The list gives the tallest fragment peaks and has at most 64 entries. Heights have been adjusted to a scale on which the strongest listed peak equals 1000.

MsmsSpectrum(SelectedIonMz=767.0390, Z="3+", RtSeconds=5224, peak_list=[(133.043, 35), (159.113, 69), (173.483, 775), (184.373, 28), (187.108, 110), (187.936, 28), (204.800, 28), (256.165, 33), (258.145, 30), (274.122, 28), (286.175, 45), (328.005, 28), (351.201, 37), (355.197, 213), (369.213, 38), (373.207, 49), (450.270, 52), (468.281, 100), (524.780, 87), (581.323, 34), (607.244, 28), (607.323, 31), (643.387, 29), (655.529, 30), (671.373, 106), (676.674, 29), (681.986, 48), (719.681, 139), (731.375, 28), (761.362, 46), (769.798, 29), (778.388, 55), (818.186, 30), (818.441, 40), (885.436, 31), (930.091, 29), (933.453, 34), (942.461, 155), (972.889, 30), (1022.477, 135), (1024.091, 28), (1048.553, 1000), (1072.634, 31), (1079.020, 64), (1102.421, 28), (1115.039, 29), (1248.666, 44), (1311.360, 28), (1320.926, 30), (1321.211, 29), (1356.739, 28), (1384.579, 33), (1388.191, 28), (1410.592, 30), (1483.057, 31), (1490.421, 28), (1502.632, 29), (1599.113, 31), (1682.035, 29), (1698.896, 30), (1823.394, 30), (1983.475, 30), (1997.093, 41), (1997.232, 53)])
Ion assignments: 671.37 is y6, 818.44 is y7 +F, 778.39 is y13²⁺, 885.44 is y15²⁺ +DV, 942.46 is y16²⁺ +N, 1022.48 is y17²⁺ +C[Carbamidomethyl], 681.99 is y17³⁺, 1079.02 is y18²⁺ +L, 719.68 is y18³⁺, 256.17 is b3 +AAL, 258.15 is y2-NH3, 933.45 is y16-H2O²⁺, 761.36 is prec-NH3³⁺, 133.04 is immonium C(cam)
Best candidate: AALC[Carbamidomethyl]NDVEDVEKHFPGEIQK [90%]
Theoretical neutral mass: 2298.0950 Da; Error: +0.1 ppm; Explained intensity: 20%; Cleavages seen: 7 of 19; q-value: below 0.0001; Protein match: Soluble inorganic pyrophosphatase 1, chloroplastic (ppa1, Q93Y52); Position in protein: 202-221; Protein's organism: Chlamydomonas reinhardtii; Measured neutral mass: 2298.095 Da

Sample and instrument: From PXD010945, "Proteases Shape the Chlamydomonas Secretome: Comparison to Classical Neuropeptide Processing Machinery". Source organism: Chlamydomonas reinhardtii. Experimental condition: material: soluble secretome of mating gametes; extract: SDS-PAGE gel slice, tryptic digest. Protein cleavage by trypsin. Fragmentation: HCD; instrument: Orbitrap Fusion.